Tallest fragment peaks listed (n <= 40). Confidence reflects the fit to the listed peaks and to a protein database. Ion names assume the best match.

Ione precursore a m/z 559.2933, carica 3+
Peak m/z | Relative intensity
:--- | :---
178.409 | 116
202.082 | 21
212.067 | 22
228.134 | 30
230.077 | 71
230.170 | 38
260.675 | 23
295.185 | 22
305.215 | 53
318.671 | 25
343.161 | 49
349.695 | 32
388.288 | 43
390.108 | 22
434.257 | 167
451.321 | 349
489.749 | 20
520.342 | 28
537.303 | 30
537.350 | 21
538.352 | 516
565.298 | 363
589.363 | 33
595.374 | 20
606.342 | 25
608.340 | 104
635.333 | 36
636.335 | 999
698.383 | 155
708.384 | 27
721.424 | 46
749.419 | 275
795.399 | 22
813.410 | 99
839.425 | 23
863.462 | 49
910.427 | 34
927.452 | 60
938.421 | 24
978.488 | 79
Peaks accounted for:
y1	451.321
y2	538.352
y3	698.383
y3++	349.695
y4	813.410
y5	927.452
b1	434.257
b2	565.298
b3	636.335
b4	749.419
b5	863.462
b6	978.488
y2-H2O	520.342
y2-H2O++	260.675
y4-H2O	795.399
y5-NH3	910.427
a2	537.303
a3	608.340
a4	721.424
internal-ND-CO	202.082
internal-IN	228.134
internal-ND	230.077
internal-IND	343.161
internal-NDC[+57.0215]	390.108
tag ion	305.215
Peptide: [+304.2071]-EMAINDC[+57.0215]SK[+304.2071]
Match confidence: very high, 99%
Elemental formula: C57[13C]14H120N14[15N]4O23S2; Calculated mass: 1674.8566 Da; Error: +0.9 ppm; Share of listed intensity explained: 88%; Source protein: Tetratricopeptide repeat protein 1 (TTC1, Q99614); Residues: 172-180; Organism: Homo sapiens; Precursor neutral mass: 1674.858 Da; Residues whose order the peaks leave open: none

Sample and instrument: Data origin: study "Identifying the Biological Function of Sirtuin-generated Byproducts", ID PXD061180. The biological material was derived from Homo sapiens. Conditions of this sample: strain: HCT116; material: cell lysate; extract: soluble fraction after 48-58 °C heat gradient; multiplexed treatments: water control, O-acetyl-ADP-ribose, ADP-ribose, nicotinamide, NAD, AMP (1 mM each). Digestion protease: trypsin. Note that the data were acquired on Orbitrap Fusion Lumos with HCD fragmentation.